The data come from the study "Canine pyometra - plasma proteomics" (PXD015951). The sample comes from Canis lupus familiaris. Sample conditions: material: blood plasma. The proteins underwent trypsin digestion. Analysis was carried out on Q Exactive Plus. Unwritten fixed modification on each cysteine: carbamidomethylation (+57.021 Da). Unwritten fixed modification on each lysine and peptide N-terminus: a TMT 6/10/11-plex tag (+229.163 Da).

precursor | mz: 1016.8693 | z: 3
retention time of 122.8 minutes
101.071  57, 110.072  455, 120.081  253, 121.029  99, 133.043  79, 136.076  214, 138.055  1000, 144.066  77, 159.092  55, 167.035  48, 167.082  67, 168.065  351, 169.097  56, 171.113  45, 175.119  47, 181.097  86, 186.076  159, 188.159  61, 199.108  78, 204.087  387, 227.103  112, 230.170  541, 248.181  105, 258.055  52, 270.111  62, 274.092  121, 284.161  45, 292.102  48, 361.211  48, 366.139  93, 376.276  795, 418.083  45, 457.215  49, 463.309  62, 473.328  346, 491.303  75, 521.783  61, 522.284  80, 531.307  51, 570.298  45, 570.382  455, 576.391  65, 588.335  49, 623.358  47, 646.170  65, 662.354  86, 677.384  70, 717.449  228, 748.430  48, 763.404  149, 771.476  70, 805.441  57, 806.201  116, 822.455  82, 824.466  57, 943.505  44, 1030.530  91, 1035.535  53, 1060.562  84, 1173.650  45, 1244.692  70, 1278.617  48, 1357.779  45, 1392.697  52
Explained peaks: 101.07 = Imm-Q; 110.07 = Imm-H; 136.08 = Imm-Y; 159.09 = Imm-W; 230.17 = whole tag; 361.21 = b1+; 376.28 = y1+; 491.30 = y2+; 662.35 = b4+; 677.38 = y3+; 763.40 = b5+; 805.44 = y4+; 943.51 = b15++; 1035.54 = y6+; 1060.56 = b8+; 1173.65 = b9+; 1244.69 = b10+; 1278.62 = y8+; 1357.78 = b11+
Sequences that fit: {"MIGMTPTVIALHYLDQTEQWDK": 0.99}
Chemical formula: C132[13C]8H220N30[15N]2O39S2 | Bond coverage: 14 of 21 | Source protein: Complement C3 (C3, A0A8C0NYP3) | Taxon: Canis lupus | Observed mass: 3047.586 Da | Specificity: one end was not made by the enzyme | Residues the ladder does not order: I2-M4, P6-V8, H12-L14, T17-E18